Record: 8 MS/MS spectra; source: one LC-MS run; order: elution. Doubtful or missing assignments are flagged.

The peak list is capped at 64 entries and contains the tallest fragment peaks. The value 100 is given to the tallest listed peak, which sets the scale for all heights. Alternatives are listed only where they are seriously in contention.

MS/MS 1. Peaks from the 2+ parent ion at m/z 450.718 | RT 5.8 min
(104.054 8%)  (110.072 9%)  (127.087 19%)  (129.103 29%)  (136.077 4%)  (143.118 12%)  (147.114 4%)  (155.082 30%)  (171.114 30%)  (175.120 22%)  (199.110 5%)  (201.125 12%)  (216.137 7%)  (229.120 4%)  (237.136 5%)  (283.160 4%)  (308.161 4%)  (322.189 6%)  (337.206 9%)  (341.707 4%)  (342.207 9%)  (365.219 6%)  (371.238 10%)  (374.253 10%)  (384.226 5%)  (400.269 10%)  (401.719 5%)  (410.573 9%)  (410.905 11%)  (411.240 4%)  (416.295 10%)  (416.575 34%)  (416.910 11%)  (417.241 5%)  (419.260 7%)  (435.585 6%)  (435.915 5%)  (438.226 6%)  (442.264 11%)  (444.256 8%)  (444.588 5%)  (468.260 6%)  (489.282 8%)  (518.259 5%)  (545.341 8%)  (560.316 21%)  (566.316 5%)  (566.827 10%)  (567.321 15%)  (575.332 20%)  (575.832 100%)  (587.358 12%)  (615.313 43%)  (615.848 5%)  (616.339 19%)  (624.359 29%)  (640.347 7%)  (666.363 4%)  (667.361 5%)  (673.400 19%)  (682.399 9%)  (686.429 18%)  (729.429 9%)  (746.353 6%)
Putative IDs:
#1 GPMPAGNEK, probability 90%
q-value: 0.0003
Order not shown by the fragments: G1-P2, A5-E8
Peak annotations:
(104.054 8%) [immonium M]  (110.072 9%) [none]  (127.087 19%) [a2]  (129.103 29%) [y1-H2O]  (136.077 4%) [none]  (143.118 12%) [none]  (147.114 4%) [y1]  (155.082 30%) [b2]  (171.114 30%) [none]  (175.120 22%) [none]  (199.110 5%) [none]  (201.125 12%) [none]  (216.137 7%) [none]  (229.120 4%) [none]  (237.136 5%) [none]  (283.160 4%) [none]  (308.161 4%) [y6²⁺]  (322.189 6%) [none]  (337.206 9%) [none]  (341.707 4%) [none]  (342.207 9%) [none]  (365.219 6%) [none]  (371.238 10%) [none]  (374.253 10%) [none]  (384.226 5%) [none]  (400.269 10%) [none]  (401.719 5%) [none]  (410.573 9%) [none]  (410.905 11%) [none]  (411.240 4%) [none]  (416.295 10%) [none]  (416.575 34%) [none]  (416.910 11%) [none]  (417.241 5%) [none]  (419.260 7%) [none]  (435.585 6%) [none]  (435.915 5%) [none]  (438.226 6%) [none]  (442.264 11%) [none]  (444.256 8%) [none]  (444.588 5%) [none]  (468.260 6%) [none]  (489.282 8%) [none]  (518.259 5%) [y5]  (545.341 8%) [none]  (560.316 21%) [none]  (566.316 5%) [none]  (566.827 10%) [none]  (567.321 15%) [none]  (575.332 20%) [none]  (575.832 100%) [none]  (587.358 12%) [none]  (615.313 43%) [y6]  (615.848 5%) [none]  (616.339 19%) [none]  (624.359 29%) [none]  (640.347 7%) [none]  (666.363 4%) [none]  (667.361 5%) [none]  (673.400 19%) [none]  (682.399 9%) [none]  (686.429 18%) [none]  (729.429 9%) [none]  (746.353 6%) [y7]

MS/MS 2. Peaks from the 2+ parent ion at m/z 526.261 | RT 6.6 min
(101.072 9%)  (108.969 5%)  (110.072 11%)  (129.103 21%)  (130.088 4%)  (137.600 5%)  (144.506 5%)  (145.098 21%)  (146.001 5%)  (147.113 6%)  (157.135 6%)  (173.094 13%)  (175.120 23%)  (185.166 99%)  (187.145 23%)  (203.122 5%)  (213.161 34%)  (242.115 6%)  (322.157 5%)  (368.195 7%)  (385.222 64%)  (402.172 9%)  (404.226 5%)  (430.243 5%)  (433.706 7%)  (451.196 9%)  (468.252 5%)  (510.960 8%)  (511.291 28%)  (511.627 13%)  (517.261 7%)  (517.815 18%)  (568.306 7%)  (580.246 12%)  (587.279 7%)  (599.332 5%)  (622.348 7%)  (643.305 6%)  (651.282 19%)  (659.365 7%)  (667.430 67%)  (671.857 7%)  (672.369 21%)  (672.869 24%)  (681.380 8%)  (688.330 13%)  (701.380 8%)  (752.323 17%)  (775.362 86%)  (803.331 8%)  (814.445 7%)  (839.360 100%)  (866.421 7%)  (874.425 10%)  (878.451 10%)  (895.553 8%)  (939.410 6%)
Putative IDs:
#1 LVSTAEEM[Oxidation]R, probability 99%
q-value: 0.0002
Order not shown by the fragments: L1-V2
Peak annotations:
(101.072 9%) [none]  (108.969 5%) [none]  (110.072 11%) [none]  (129.103 21%) [none]  (130.088 4%) [none]  (137.600 5%) [none]  (144.506 5%) [none]  (145.098 21%) [none]  (146.001 5%) [none]  (147.113 6%) [none]  (157.135 6%) [none]  (173.094 13%) [none]  (175.120 23%) [y1]  (185.166 99%) [a2]  (187.145 23%) [none]  (203.122 5%) [none]  (213.161 34%) [b2]  (242.115 6%) [none]  (322.157 5%) [y2]  (368.195 7%) [none]  (385.222 64%) [none]  (402.172 9%) [none]  (404.226 5%) [none]  (430.243 5%) [none]  (433.706 7%) [none]  (451.196 9%) [y3]  (468.252 5%) [none]  (510.960 8%) [none]  (511.291 28%) [none]  (511.627 13%) [none]  (517.261 7%) [parent-H2O²⁺]  (517.815 18%) [none]  (568.306 7%) [none]  (580.246 12%) [y4]  (587.279 7%) [y5-CH4SO]  (599.332 5%) [none]  (622.348 7%) [none]  (643.305 6%) [none]  (651.282 19%) [y5]  (659.365 7%) [none]  (667.430 67%) [none]  (671.857 7%) [none]  (672.369 21%) [none]  (672.869 24%) [none]  (681.380 8%) [none]  (688.330 13%) [y6-CH4SO]  (701.380 8%) [none]  (752.323 17%) [y6]  (775.362 86%) [y7-CH4SO]  (803.331 8%) [none]  (814.445 7%) [none]  (839.360 100%) [y7]  (866.421 7%) [none]  (874.425 10%) [none]  (878.451 10%) [none]  (895.553 8%) [none]  (939.410 6%) [none]

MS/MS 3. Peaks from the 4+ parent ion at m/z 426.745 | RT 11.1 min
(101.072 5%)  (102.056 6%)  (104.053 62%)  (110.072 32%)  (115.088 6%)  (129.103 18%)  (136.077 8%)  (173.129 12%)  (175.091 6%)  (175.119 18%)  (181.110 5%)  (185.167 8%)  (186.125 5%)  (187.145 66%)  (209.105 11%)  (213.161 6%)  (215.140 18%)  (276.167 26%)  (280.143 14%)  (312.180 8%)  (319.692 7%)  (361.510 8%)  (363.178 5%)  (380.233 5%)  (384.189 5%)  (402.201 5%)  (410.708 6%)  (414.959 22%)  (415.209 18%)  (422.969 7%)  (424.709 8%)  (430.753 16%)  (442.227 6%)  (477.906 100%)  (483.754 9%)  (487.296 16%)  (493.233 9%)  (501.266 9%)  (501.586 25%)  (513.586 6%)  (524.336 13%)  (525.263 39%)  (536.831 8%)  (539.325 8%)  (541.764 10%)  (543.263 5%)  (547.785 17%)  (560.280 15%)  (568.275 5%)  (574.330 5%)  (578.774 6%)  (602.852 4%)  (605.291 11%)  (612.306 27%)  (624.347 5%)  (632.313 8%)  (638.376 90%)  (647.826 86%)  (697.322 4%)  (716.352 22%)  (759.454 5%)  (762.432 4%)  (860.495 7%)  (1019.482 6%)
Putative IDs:
#1 KGDTVMVITGKDVGRK, probability 90%
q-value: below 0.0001
Order not shown by the fragments: K1-G2, D3-T4, G10-K11, D12-K16
Peak annotations:
(101.072 5%) [none]  (102.056 6%) [none]  (104.053 62%) [immonium M]  (110.072 32%) [none]  (115.088 6%) [none]  (129.103 18%) [y1-H2O]  (136.077 8%) [none]  (173.129 12%) [none]  (175.091 6%) [none]  (175.119 18%) [none]  (181.110 5%) [none]  (185.167 8%) [none]  (186.125 5%) [b2]  (187.145 66%) [none]  (209.105 11%) [none]  (213.161 6%) [none]  (215.140 18%) [none]  (276.167 26%) [none]  (280.143 14%) [none]  (312.180 8%) [none]  (319.692 7%) [none]  (361.510 8%) [none]  (363.178 5%) [none]  (380.233 5%) [y7²⁺]  (384.189 5%) [b4-H2O]  (402.201 5%) [b4]  (410.708 6%) [none]  (414.959 22%) [none]  (415.209 18%) [none]  (422.969 7%) [none]  (424.709 8%) [none]  (430.753 16%) [y8²⁺]  (442.227 6%) [none]  (477.906 100%) [none]  (483.754 9%) [none]  (487.296 16%) [y9²⁺]  (493.233 9%) [none]  (501.266 9%) [b5]  (501.586 25%) [none]  (513.586 6%) [none]  (524.336 13%) [none]  (525.263 39%) [none]  (536.831 8%) [y10²⁺]  (539.325 8%) [none]  (541.764 10%) [none]  (543.263 5%) [none]  (547.785 17%) [none]  (560.280 15%) [none]  (568.275 5%) [none]  (574.330 5%) [y5]  (578.774 6%) [none]  (602.852 4%) [none]  (605.291 11%) [none]  (612.306 27%) [none]  (624.347 5%) [none]  (632.313 8%) [b6]  (638.376 90%) [none]  (647.826 86%) [none]  (697.322 4%) [none]  (716.352 22%) [none]  (759.454 5%) [y7]  (762.432 4%) [none]  (860.495 7%) [y8]  (1019.482 6%) [none]

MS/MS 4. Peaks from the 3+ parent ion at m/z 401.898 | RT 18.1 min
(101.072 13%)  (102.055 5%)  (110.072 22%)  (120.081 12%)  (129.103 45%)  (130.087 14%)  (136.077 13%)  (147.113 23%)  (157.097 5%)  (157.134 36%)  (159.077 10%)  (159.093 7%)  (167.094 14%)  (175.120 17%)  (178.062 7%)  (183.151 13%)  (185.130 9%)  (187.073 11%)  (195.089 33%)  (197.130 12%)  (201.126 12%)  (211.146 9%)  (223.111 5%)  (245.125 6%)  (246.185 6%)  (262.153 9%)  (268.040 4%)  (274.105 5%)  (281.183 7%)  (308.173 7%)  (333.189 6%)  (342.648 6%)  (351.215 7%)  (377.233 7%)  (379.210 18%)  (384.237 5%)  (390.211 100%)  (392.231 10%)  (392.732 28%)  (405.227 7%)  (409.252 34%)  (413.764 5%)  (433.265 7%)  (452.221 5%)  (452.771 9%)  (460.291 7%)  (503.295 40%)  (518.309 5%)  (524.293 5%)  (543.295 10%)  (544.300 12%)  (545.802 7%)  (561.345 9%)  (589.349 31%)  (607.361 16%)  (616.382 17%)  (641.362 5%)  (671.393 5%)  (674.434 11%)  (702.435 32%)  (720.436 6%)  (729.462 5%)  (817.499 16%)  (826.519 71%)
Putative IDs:
#1 LDASPLFKANK, probability 99%
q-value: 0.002
Order not shown by the fragments: D2-A3, P5-L6, K8-N10
Peak annotations:
(101.072 13%) [none]  (102.055 5%) [none]  (110.072 22%) [none]  (120.081 12%) [immonium F]  (129.103 45%) [y1-H2O]  (130.087 14%) [y1-NH3]  (136.077 13%) [none]  (147.113 23%) [y1]  (157.097 5%) [none]  (157.134 36%) [none]  (159.077 10%) [none]  (159.093 7%) [none]  (167.094 14%) [none]  (175.120 17%) [none]  (178.062 7%) [none]  (183.151 13%) [none]  (185.130 9%) [none]  (187.073 11%) [none]  (195.089 33%) [none]  (197.130 12%) [none]  (201.126 12%) [a2]  (211.146 9%) [none]  (223.111 5%) [none]  (245.125 6%) [none]  (246.185 6%) [none]  (262.153 9%) [none]  (268.040 4%) [none]  (274.105 5%) [none]  (281.183 7%) [none]  (308.173 7%) [none]  (333.189 6%) [none]  (342.648 6%) [none]  (351.215 7%) [none]  (377.233 7%) [none]  (379.210 18%) [none]  (384.237 5%) [none]  (390.211 100%) [none]  (392.231 10%) [none]  (392.732 28%) [none]  (405.227 7%) [none]  (409.252 34%) [y7²⁺]  (413.764 5%) [none]  (433.265 7%) [none]  (452.221 5%) [none]  (452.771 9%) [y8²⁺]  (460.291 7%) [y4]  (503.295 40%) [none]  (518.309 5%) [none]  (524.293 5%) [none]  (543.295 10%) [none]  (544.300 12%) [none]  (545.802 7%) [y10²⁺]  (561.345 9%) [none]  (589.349 31%) [none]  (607.361 16%) [y5]  (616.382 17%) [none]  (641.362 5%) [none]  (671.393 5%) [none]  (674.434 11%) [none]  (702.435 32%) [none]  (720.436 6%) [none]  (729.462 5%) [none]  (817.499 16%) [y7]  (826.519 71%) [none]
Looks chimeric with: ALGHPILLGASR, 3+, precursor 402.24. Ions: y1 175.120, b2 185.130, y2 262.153, y3 333.189, b4 379.210, y4 390.211, y5 503.295, b6 589.349, y6 616.382, b7 702.435, y7 729.462, y8 826.519

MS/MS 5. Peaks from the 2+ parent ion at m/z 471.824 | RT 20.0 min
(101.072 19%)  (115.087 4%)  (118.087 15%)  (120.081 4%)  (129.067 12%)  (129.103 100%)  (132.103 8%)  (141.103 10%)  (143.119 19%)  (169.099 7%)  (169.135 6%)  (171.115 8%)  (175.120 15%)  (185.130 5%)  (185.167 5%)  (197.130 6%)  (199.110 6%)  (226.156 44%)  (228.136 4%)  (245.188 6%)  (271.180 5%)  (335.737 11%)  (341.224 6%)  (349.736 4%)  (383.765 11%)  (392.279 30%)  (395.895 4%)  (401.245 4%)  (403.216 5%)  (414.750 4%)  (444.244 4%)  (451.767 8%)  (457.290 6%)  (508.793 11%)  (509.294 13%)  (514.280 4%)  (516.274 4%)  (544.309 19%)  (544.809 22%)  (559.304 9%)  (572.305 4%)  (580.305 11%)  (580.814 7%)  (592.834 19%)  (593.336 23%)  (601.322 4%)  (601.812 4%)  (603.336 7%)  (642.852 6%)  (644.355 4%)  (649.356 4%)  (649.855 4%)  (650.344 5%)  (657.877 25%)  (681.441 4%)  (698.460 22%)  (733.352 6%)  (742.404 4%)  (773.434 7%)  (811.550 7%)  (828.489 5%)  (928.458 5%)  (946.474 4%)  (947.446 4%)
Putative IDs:
#1 KLKTNLLI, probability 70%
#2 another sequence or form, probability 30%
Peak annotations:
(101.072 19%) [none]  (115.087 4%) [none]  (118.087 15%) [none]  (120.081 4%) [none]  (129.067 12%) [none]  (129.103 100%) [none]  (132.103 8%) [y1]  (141.103 10%) [none]  (143.119 19%) [none]  (169.099 7%) [none]  (169.135 6%) [none]  (171.115 8%) [none]  (175.120 15%) [none]  (185.130 5%) [none]  (185.167 5%) [none]  (197.130 6%) [none]  (199.110 6%) [none]  (226.156 44%) [none]  (228.136 4%) [none]  (245.188 6%) [y2]  (271.180 5%) [none]  (335.737 11%) [none]  (341.224 6%) [b6-NH3²⁺]  (349.736 4%) [b6²⁺]  (383.765 11%) [none]  (392.279 30%) [none]  (395.895 4%) [none]  (401.245 4%) [none]  (403.216 5%) [none]  (414.750 4%) [none]  (444.244 4%) [none]  (451.767 8%) [none]  (457.290 6%) [none]  (508.793 11%) [none]  (509.294 13%) [none]  (514.280 4%) [none]  (516.274 4%) [none]  (544.309 19%) [none]  (544.809 22%) [none]  (559.304 9%) [none]  (572.305 4%) [none]  (580.305 11%) [none]  (580.814 7%) [none]  (592.834 19%) [none]  (593.336 23%) [none]  (601.322 4%) [none]  (601.812 4%) [none]  (603.336 7%) [none]  (642.852 6%) [none]  (644.355 4%) [none]  (649.356 4%) [none]  (649.855 4%) [none]  (650.344 5%) [none]  (657.877 25%) [none]  (681.441 4%) [b6-NH3]  (698.460 22%) [b6]  (733.352 6%) [none]  (742.404 4%) [none]  (773.434 7%) [none]  (811.550 7%) [b7]  (828.489 5%) [none]  (928.458 5%) [none]  (946.474 4%) [none]  (947.446 4%) [none]

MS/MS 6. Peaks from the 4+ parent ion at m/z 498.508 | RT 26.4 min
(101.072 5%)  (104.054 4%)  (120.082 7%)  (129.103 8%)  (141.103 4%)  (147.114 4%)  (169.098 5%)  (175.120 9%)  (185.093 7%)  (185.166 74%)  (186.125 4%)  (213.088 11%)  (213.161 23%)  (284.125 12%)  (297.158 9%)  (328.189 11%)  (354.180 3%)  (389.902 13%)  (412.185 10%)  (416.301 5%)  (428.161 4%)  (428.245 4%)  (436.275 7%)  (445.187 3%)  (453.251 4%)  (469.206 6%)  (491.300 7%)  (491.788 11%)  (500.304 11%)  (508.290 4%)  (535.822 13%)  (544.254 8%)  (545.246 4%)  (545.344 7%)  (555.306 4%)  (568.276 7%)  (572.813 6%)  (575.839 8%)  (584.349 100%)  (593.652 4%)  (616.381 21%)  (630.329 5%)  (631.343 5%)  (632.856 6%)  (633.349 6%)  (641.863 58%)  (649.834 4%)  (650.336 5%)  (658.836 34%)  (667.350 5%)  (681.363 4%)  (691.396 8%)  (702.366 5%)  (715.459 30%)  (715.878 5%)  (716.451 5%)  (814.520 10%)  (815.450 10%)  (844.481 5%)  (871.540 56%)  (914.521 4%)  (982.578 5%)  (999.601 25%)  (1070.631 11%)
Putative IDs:
#1 FGNGSVLGDETVLFRHDK, probability 90%
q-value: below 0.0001
Order not shown by the fragments: F1-L7, R15-D17
Peak annotations:
(101.072 5%) [none]  (104.054 4%) [none]  (120.082 7%) [immonium F]  (129.103 8%) [y1-H2O]  (141.103 4%) [none]  (147.114 4%) [y1]  (169.098 5%) [none]  (175.120 9%) [none]  (185.093 7%) [none]  (185.166 74%) [none]  (186.125 4%) [none]  (213.088 11%) [none]  (213.161 23%) [none]  (284.125 12%) [none]  (297.158 9%) [none]  (328.189 11%) [none]  (354.180 3%) [none]  (389.902 13%) [none]  (412.185 10%) [none]  (416.301 5%) [none]  (428.161 4%) [none]  (428.245 4%) [none]  (436.275 7%) [none]  (445.187 3%) [b5-H2O]  (453.251 4%) [none]  (469.206 6%) [none]  (491.300 7%) [none]  (491.788 11%) [none]  (500.304 11%) [none]  (508.290 4%) [y8²⁺]  (535.822 13%) [none]  (544.254 8%) [b6-H2O]  (545.246 4%) [none]  (545.344 7%) [none]  (555.306 4%) [y4]  (568.276 7%) [none]  (572.813 6%) [y9²⁺]  (575.839 8%) [none]  (584.349 100%) [none]  (593.652 4%) [none]  (616.381 21%) [none]  (630.329 5%) [y10²⁺]  (631.343 5%) [none]  (632.856 6%) [none]  (633.349 6%) [none]  (641.863 58%) [none]  (649.834 4%) [y11-H2O²⁺]  (650.336 5%) [y11-H2O²⁺ M+1]  (658.836 34%) [y11²⁺]  (667.350 5%) [none]  (681.363 4%) [none]  (691.396 8%) [none]  (702.366 5%) [y5]  (715.459 30%) [none]  (715.878 5%) [none]  (716.451 5%) [none]  (814.520 10%) [none]  (815.450 10%) [y6]  (844.481 5%) [none]  (871.540 56%) [none]  (914.521 4%) [y7]  (982.578 5%) [none]  (999.601 25%) [none]  (1070.631 11%) [none]
Looks chimeric with: LVDPAQGVVAELKR, 3+, precursor 498.96. Ions: y1 175.120, b2 213.161, b3 328.189, y3 416.301, y4 545.344, y5 616.381, b7 681.363, y7 814.520, y8 871.540, y9 999.601, y10 1070.631

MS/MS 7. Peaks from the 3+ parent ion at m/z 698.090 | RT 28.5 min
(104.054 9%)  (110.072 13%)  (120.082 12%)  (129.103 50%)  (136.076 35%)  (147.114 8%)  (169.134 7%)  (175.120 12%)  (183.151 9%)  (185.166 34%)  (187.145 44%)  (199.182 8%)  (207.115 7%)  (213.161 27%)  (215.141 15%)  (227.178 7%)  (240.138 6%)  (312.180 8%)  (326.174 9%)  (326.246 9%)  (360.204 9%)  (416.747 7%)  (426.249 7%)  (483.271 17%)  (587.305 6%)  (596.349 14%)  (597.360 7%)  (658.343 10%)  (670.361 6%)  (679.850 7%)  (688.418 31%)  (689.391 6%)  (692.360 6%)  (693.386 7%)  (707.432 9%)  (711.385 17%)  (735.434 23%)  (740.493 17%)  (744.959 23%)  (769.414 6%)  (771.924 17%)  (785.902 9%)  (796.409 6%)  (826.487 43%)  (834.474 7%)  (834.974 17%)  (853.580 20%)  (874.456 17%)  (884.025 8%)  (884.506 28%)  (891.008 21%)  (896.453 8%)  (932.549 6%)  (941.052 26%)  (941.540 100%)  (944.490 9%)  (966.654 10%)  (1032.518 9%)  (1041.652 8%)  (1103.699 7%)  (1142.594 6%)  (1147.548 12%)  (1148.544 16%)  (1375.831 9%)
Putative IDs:
#1 VLLVEQDGVVKVGTPVLAGAK, probability 60%
#2 another sequence or form, probability 40%
Peak annotations:
(104.054 9%) [none]  (110.072 13%) [none]  (120.082 12%) [none]  (129.103 50%) [y1-H2O]  (136.076 35%) [none]  (147.114 8%) [y1]  (169.134 7%) [none]  (175.120 12%) [none]  (183.151 9%) [none]  (185.166 34%) [a2]  (187.145 44%) [none]  (199.182 8%) [none]  (207.115 7%) [none]  (213.161 27%) [b2]  (215.141 15%) [none]  (227.178 7%) [none]  (240.138 6%) [none]  (312.180 8%) [none]  (326.174 9%) [none]  (326.246 9%) [b3]  (360.204 9%) [none]  (416.747 7%) [none]  (426.249 7%) [none]  (483.271 17%) [none]  (587.305 6%) [none]  (596.349 14%) [none]  (597.360 7%) [none]  (658.343 10%) [none]  (670.361 6%) [none]  (679.850 7%) [none]  (688.418 31%) [none]  (689.391 6%) [none]  (692.360 6%) [none]  (693.386 7%) [none]  (707.432 9%) [none]  (711.385 17%) [none]  (735.434 23%) [none]  (740.493 17%) [none]  (744.959 23%) [none]  (769.414 6%) [none]  (771.924 17%) [none]  (785.902 9%) [none]  (796.409 6%) [none]  (826.487 43%) [none]  (834.474 7%) [y17²⁺]  (834.974 17%) [none]  (853.580 20%) [none]  (874.456 17%) [none]  (884.025 8%) [none]  (884.506 28%) [none]  (891.008 21%) [none]  (896.453 8%) [none]  (932.549 6%) [none]  (941.052 26%) [none]  (941.540 100%) [none]  (944.490 9%) [none]  (966.654 10%) [none]  (1032.518 9%) [none]  (1041.652 8%) [none]  (1103.699 7%) [none]  (1142.594 6%) [none]  (1147.548 12%) [none]  (1148.544 16%) [none]  (1375.831 9%) [none]

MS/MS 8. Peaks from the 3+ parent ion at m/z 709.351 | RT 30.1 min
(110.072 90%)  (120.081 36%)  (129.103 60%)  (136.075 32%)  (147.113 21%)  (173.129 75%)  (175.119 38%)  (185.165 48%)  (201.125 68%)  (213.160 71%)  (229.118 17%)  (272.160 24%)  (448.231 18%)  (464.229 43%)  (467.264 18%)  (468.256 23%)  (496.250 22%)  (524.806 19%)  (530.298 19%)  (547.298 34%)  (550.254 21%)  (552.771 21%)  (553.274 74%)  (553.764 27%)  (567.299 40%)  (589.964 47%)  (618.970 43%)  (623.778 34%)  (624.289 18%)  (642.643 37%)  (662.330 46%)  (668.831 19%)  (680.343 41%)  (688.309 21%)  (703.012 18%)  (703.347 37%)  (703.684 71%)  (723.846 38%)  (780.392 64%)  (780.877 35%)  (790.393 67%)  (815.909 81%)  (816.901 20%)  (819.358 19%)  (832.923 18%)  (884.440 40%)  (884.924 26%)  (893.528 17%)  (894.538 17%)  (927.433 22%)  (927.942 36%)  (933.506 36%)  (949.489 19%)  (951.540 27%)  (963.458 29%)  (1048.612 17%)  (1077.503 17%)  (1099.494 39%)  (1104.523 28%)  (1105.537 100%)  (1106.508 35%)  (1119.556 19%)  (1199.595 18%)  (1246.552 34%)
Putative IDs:
#1 SLASHALSIFGDHQDVMAAR, probability 90%
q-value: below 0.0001
Order not shown by the fragments: S8-I9, G11-D12, M17-A19
Peak annotations:
(110.072 90%) [immonium H]  (120.081 36%) [immonium F]  (129.103 60%) [none]  (136.075 32%) [none]  (147.113 21%) [none]  (173.129 75%) [a2]  (175.119 38%) [y1]  (185.165 48%) [none]  (201.125 68%) [b2]  (213.160 71%) [none]  (229.118 17%) [none]  (272.160 24%) [b3]  (448.231 18%) [y4]  (464.229 43%) [y8²⁺]  (467.264 18%) [none]  (468.256 23%) [a5]  (496.250 22%) [b5]  (524.806 19%) [none]  (530.298 19%) [none]  (547.298 34%) [y5]  (550.254 21%) [y10²⁺]  (552.771 21%) [none]  (553.274 74%) [none]  (553.764 27%) [none]  (567.299 40%) [b6]  (589.964 47%) [none]  (618.970 43%) [y17³⁺]  (623.778 34%) [y11²⁺]  (624.289 18%) [none]  (642.643 37%) [y18³⁺]  (662.330 46%) [y6]  (668.831 19%) [b13²⁺]  (680.343 41%) [y19³⁺]  (688.309 21%) [none]  (703.012 18%) [none]  (703.347 37%) [parent-H2O³⁺]  (703.684 71%) [parent-NH3³⁺]  (723.846 38%) [y13²⁺]  (780.392 64%) [y14²⁺]  (780.877 35%) [none]  (790.393 67%) [y7]  (815.909 81%) [y15²⁺]  (816.901 20%) [none]  (819.358 19%) [none]  (832.923 18%) [none]  (884.440 40%) [y16²⁺]  (884.924 26%) [none]  (893.528 17%) [none]  (894.538 17%) [none]  (927.433 22%) [y8]  (927.942 36%) [y17²⁺]  (933.506 36%) [none]  (949.489 19%) [none]  (951.540 27%) [none]  (963.458 29%) [y18²⁺]  (1048.612 17%) [none]  (1077.503 17%) [none]  (1099.494 39%) [y10]  (1104.523 28%) [none]  (1105.537 100%) [none]  (1106.508 35%) [none]  (1119.556 19%) [none]  (1199.595 18%) [b12]  (1246.552 34%) [y11]

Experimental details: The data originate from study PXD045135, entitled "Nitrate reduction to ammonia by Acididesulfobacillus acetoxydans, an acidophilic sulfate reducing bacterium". Source organism: Acididesulfobacillus acetoxydans. Cells sonicated, proteins reduced, alkylated, captured by protein aggregation capture, trypsin digested, C8 cleanup; nanoLC EASY-nLC1000 C18 50 min gradient, Orbitrap Exploris 480 DDA, MaxQuant LFQ. Sample conditions: strain: DSM 29876; material: cells; medium: anoxic basal medium with glycerol and yeast extract; time: mid-exponential phase; treatment: sulfate as electron acceptor (20 mM sulfate). Protease: trypsin. Run on Orbitrap Exploris 480, fragmented with HCD.